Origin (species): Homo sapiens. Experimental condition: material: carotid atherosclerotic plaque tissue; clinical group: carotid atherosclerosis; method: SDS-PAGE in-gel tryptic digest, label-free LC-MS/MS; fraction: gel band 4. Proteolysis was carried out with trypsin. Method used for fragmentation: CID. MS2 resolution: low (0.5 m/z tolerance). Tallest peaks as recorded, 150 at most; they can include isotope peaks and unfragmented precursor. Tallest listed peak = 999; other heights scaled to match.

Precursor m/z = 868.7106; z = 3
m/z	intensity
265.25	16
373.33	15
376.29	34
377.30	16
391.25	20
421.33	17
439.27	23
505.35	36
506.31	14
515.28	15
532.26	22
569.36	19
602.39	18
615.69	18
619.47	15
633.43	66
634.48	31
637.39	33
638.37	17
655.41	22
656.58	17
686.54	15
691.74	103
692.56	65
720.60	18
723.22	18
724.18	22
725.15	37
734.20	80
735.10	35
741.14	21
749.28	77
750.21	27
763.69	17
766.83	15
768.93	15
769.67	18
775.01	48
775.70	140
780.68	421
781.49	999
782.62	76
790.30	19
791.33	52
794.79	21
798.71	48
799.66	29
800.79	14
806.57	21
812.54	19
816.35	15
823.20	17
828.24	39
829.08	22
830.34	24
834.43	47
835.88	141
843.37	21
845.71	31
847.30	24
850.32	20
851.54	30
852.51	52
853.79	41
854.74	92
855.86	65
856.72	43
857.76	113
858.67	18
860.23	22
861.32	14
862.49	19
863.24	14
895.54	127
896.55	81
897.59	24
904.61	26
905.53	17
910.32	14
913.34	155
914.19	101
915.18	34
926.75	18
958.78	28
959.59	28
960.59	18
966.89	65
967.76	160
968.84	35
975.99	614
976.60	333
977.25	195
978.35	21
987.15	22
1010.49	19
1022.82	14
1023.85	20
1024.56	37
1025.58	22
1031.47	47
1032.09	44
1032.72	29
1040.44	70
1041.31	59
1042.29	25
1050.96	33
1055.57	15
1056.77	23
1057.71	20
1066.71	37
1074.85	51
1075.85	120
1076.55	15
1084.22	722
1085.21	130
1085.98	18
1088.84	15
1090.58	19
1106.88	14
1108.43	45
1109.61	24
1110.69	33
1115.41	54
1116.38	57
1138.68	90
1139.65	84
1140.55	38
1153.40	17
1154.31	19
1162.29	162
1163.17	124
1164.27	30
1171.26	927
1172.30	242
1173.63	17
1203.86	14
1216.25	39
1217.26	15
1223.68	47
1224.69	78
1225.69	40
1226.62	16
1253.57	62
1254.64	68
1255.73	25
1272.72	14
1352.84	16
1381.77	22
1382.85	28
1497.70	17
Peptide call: TYC[+71.0371]SEPEKVDKDNEDFQESNR
Confidence: 70%
Alternative assignments: none of these [30%]
Labelled peaks: 780.68 y6, 913.34 b15²⁺, 895.54 y7, 691.74 y11²⁺, 1138.68 y9, 896.55 y7 isotope, 633.43 y5, 1253.57 y10, 798.71 y13²⁺, 1223.68 b10, 1024.56 y8, 376.29 y3, 637.39 b5-H2O, 634.48 y5 isotope, 439.27 b3, 655.41 b5, 1381.77 y11, 1025.58 y8 isotope, 638.37 b5-H2O isotope